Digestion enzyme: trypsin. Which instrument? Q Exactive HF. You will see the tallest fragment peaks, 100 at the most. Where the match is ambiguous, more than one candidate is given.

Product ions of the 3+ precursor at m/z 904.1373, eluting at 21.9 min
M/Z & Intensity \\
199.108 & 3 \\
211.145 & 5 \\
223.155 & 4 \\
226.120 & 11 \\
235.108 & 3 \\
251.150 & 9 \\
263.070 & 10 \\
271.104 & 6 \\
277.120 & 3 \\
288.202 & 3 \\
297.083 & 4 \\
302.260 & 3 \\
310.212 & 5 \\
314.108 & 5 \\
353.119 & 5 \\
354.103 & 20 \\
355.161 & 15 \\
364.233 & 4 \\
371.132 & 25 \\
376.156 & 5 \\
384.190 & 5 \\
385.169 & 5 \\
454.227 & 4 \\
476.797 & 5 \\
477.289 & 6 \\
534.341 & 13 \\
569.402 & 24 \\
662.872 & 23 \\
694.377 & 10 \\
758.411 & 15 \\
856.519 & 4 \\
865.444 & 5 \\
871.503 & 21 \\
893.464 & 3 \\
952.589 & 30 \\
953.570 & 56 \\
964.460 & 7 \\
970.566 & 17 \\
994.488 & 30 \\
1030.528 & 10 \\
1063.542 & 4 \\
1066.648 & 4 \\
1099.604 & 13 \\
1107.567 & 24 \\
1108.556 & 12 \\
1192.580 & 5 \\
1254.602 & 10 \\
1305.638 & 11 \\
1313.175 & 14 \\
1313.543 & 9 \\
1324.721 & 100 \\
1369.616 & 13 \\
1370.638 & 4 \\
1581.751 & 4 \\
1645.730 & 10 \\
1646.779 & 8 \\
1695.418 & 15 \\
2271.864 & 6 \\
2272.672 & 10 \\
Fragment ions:
223.155  a2
251.150  b2
310.212  int(PLV)
364.233  b3
376.156  int(IM(ox)D)
384.190  int(PTGQ)
476.797  y9++
534.341  b5
569.402  y5
662.872  y12-NH3++
865.444  b8
952.589  y9
994.488  b9
1107.567  b10
1254.602  b11
1305.638  b12-CH4SO
1369.616  b12
1581.751  b14-CH4SO
1645.730  b14
Leading candidate: HIIGISDEEIM(ox)DFEIPTGQPLVLK
Posterior probability: 90%
Modified residues: oxidation on M11 | Theoretical neutral mass: 2709.3935 Da | Backbone bonds with an ion: 11 of 23 | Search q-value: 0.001 | Observed mass: 2709.390 Da | Order not shown by the fragments: H1-I2, G4-I5, S6-E8, F13-E14, P16-Q19, P20-K24